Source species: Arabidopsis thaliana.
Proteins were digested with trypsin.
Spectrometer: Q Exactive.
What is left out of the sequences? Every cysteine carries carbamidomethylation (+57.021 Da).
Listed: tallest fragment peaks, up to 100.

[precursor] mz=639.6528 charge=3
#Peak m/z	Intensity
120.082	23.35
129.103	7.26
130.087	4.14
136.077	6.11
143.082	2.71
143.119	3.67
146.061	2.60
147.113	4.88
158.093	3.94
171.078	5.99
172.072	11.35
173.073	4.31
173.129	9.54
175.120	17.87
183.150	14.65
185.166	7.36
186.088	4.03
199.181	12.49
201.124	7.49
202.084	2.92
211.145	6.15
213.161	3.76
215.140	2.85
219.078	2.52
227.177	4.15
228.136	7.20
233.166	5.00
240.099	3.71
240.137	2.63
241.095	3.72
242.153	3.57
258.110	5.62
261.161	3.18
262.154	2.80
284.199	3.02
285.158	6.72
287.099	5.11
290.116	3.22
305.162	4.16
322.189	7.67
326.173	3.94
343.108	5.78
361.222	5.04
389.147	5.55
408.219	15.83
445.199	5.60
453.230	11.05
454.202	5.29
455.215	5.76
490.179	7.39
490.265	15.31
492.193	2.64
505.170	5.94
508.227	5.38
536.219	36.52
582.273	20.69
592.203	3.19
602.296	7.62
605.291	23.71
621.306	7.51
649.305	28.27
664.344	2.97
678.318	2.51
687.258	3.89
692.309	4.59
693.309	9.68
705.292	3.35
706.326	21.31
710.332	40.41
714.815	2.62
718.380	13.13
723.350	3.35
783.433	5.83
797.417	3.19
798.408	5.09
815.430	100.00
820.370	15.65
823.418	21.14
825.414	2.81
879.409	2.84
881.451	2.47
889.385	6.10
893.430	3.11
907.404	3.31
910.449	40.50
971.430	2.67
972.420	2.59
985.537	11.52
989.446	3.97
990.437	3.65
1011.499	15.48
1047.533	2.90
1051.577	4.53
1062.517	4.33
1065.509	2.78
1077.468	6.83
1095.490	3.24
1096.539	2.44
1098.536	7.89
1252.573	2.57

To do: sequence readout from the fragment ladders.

The precursor at m/z 639.6528 with charge 3+ has a neutral mass of 1915.937 Da.

Stepping through the y ions from the C-terminus, beginning from water plus a proton (19.018):
y1 175.120: +156.102 = R
y2 262.154: +87.034 = S
y3 361.222: +99.068 = V
y4 490.265: +129.043 = E
y5 605.291: +115.026 = D
y6 718.380: +113.089 = L/I
y7 815.430: +97.050 = P
y9 985.537: +170.107 = possibly A + V, or G + L/I (order not shown)
Last y ion to whole peptide (MH+): 931.41 = an open gap

Here is the b series, read from the N-terminus and starting from a proton (1.007):
b2 172.072: +171.065 = possibly G + N (order not shown)
b3 287.099: +115.027 = D
b ion 505.170: +218.071 = possibly A + M(+15.99), or M + S (order not shown)
b ion 592.203: +87.033 = S
b ion 705.292: +113.089 = L/I
b ion 989.446: +284.154 = possibly Q + R (order not shown)

Joining the ladders at b 705.292 and y 985.537: 227.12 = possibly A + R, or L/I + N, or Q + V (order not shown)
Joining the ladders at b 989.446 and y 985.537: 57.03 = G
Joining the ladders at b 989.446 and y 815.430: 113.08 = L/I

So far the sequence reads <gap 171.065>D<gap 218.071>SL<gap 227.12>GLPLDEVSR, with masses in place of the unread parts. Leu and Ile weigh the same, so both are written L.

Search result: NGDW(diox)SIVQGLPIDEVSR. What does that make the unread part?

171.065 Da is NG, whose residues add up to 171.064.
218.071 Da is W(diox), whose residues add up to 218.069.
227.12 Da is VQ, whose residues add up to 227.127.
The whole peptide comes to 1915.928 Da, against 1915.937 measured.

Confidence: 90%
Peak identities:
m/z 158.093: y1-NH3
m/z 172.072: b2
m/z 175.120: y1
m/z 262.154: y2
m/z 285.158: int VQG
m/z 287.099: b3
m/z 326.173: int PID
m/z 361.222: y3
m/z 408.219: y7²⁺
m/z 455.215: int PIDE
m/z 490.265: y4
m/z 505.170: b4
m/z 592.203: b5
m/z 605.291: y5
m/z 705.292: b6
m/z 718.380: y6
m/z 797.417: y7-H2O
m/z 798.408: y7-NH3
m/z 815.430: y7
m/z 971.430: b9-H2O
m/z 972.420: b9-NH3
m/z 985.537: y9
m/z 989.446: b9